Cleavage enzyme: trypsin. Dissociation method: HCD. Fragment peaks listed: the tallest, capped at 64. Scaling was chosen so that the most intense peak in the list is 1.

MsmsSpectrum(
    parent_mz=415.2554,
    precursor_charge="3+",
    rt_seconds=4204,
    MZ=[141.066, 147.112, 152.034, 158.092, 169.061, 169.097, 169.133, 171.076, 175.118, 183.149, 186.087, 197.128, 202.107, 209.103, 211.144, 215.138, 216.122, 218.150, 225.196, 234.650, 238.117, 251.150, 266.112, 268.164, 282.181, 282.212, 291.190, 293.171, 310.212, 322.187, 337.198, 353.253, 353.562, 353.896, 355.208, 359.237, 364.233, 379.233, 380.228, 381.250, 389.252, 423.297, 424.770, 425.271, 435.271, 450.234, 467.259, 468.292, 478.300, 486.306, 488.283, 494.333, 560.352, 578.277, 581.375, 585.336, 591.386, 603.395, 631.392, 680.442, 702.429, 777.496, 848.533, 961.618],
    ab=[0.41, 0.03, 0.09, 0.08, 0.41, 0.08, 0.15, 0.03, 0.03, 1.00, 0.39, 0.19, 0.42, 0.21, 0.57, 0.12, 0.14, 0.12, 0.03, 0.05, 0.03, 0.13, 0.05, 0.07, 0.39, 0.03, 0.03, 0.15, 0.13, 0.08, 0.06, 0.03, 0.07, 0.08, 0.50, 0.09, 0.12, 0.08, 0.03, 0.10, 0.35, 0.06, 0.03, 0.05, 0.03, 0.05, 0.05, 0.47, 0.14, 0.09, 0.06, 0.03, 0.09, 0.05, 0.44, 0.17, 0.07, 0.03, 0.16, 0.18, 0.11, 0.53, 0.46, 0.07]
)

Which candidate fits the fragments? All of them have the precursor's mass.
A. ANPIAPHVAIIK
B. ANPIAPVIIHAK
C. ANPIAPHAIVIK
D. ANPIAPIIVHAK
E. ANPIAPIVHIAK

Choose B, ANPIAPVIIHAK. Number of matched b and y ions: 9 for A, 15 for B, 9 for C, 11 for D and 12 for E.

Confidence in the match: 99%
Interpreted peaks: [(147.112, "y_1"), (158.092, "a_2"), (169.061, "b_2-NH3"), (169.097, "internal AP"), (169.133, "internal PV-CO"), (183.149, "internal PI-CO"), (186.087, "b_2"), (197.128, "internal PV"), (209.103, "internal HA"), (211.144, "internal PI"), (218.150, "y_2"), (234.650, "y_4++"), (251.150, "internal IH"), (266.112, "b_3-NH3"), (268.164, "internal APV"), (282.181, "internal PIA"), (291.190, "y_5++"), (310.212, "internal PVI"), (322.187, "internal IHA"), (337.198, "y_3-H2O"), (353.562, "y_10+++"), (353.896, "y_10+++ iso1"), (355.208, "y_3"), (364.233, "internal IIH"), (379.233, "internal PIAP"), (381.250, "internal IAPV"), (389.252, "y_7++"), (423.297, "internal PVII"), (424.770, "y_8++"), (435.271, "internal IIHA"), (450.234, "b_5-NH3"), (467.259, "b_5"), (468.292, "y_4"), (478.300, "internal PIAPV"), (560.352, "internal PVIIH"), (581.375, "y_5"), (591.386, "internal PIAPVI"), (631.392, "internal PVIIHA"), (680.442, "y_6"), (777.496, "y_7"), (848.533, "y_8"), (961.618, "y_9")]